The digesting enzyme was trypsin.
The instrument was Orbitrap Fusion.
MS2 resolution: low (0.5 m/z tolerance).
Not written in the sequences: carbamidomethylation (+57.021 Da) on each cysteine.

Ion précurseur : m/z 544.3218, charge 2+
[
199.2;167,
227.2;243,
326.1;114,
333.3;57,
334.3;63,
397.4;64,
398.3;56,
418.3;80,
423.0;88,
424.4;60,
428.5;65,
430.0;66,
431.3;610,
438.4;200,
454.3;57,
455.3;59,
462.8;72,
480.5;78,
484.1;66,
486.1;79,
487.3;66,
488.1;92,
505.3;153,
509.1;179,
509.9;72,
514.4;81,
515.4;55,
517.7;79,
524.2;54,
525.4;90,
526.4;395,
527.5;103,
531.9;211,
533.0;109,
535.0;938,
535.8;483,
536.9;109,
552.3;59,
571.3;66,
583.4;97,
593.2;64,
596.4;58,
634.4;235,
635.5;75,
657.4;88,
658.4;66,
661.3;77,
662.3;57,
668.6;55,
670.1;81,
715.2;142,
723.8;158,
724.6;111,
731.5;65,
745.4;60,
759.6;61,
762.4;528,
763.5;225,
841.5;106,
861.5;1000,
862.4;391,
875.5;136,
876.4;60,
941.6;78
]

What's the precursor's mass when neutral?
It is 1086.629 Da, since (m/z − 1.00728) × 2 gives that value.

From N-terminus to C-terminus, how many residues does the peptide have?
The peptide is 10 residues long.

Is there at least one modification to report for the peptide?
None.

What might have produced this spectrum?
LLVQESIASK
Estimated confidence: confident, 99%

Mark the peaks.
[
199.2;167 [a2],
227.2;243 [b2],
326.1;114 [?],
333.3;57 [?],
334.3;63 [?],
397.4;64 [?],
398.3;56 [?],
418.3;80 [y4],
423.0;88 [?],
424.4;60 [?],
428.5;65 [?],
430.0;66 [?],
431.3;610 [y8^2],
438.4;200 [?],
454.3;57 [b4],
455.3;59 [?],
462.8;72 [?],
480.5;78 [?],
484.1;66 [?],
486.1;79 [?],
487.3;66 [?],
488.1;92 [y9^2],
505.3;153 [y5],
509.1;179 [?],
509.9;72 [?],
514.4;81 [?],
515.4;55 [?],
517.7;79 [?],
524.2;54 [?],
525.4;90 [?],
526.4;395 [?],
527.5;103 [?],
531.9;211 [?],
533.0;109 [?],
535.0;938 [parent-H2O^2],
535.8;483 [?],
536.9;109 [?],
552.3;59 [?],
571.3;66 [?],
583.4;97 [b5],
593.2;64 [?],
596.4;58 [?],
634.4;235 [y6],
635.5;75 [y6+i],
657.4;88 [?],
658.4;66 [?],
661.3;77 [?],
662.3;57 [?],
668.6;55 [?],
670.1;81 [?],
715.2;142 [?],
723.8;158 [?],
724.6;111 [?],
731.5;65 [?],
745.4;60 [y7-NH3],
759.6;61 [?],
762.4;528 [y7],
763.5;225 [y7+i],
841.5;106 [?],
861.5;1000 [y8],
862.4;391 [y8+i],
875.5;136 [?],
876.4;60 [?],
941.6;78 [b9]
]

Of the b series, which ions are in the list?
b2, b4, b5 and b9.

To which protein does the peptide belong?
Aldehyde dehydrogenase domain-containing protein (KP509_30G019200, A0A8T2R251), residues 303 to 312.

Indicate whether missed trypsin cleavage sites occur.
Count: 0.

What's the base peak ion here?
That's y8 at m/z 861.5, in other words the last 8 residues (VQESIASK), charge 1+.